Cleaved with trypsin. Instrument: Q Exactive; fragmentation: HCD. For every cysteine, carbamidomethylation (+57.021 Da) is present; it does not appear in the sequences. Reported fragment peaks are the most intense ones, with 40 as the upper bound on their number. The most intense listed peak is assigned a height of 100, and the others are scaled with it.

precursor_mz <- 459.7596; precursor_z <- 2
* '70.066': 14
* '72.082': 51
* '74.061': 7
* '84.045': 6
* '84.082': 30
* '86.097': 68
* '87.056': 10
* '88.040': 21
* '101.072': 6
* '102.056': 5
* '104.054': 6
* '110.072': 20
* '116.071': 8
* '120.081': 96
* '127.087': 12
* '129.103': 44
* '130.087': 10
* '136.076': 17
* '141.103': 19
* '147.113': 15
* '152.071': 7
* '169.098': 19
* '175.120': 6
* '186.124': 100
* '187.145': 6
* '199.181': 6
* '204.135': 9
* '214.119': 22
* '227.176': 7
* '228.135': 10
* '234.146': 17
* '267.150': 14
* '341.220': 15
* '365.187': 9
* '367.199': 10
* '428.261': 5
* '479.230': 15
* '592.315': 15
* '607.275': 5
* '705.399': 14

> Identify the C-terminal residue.
Residue: lysine (K).

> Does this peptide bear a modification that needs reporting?
None.

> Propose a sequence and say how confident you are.
NVILNMSK (prob. 0.99)

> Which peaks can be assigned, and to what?
72.082 immonium V; 84.082 immonium K-NH3; 86.097 immonium L/I; 87.056 a_1; 104.054 immonium M; 129.103 y_1-H2O; 130.087 y_1-NH3; 147.113 y_1; 186.124 a_2; 199.181 internal-IL-CO; 214.119 b_2; 227.176 internal-IL; 228.135 internal-LN; 234.146 y_2; 341.220 internal-ILN; 365.187 y_3; 479.230 y_4; 592.315 y_5; 705.399 y_6

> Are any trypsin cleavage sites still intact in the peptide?
No missed sites.

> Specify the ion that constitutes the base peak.
The m/z 186.124 peak is a_2, meaning the first 2 residues (NV), charge 1+, minus CO.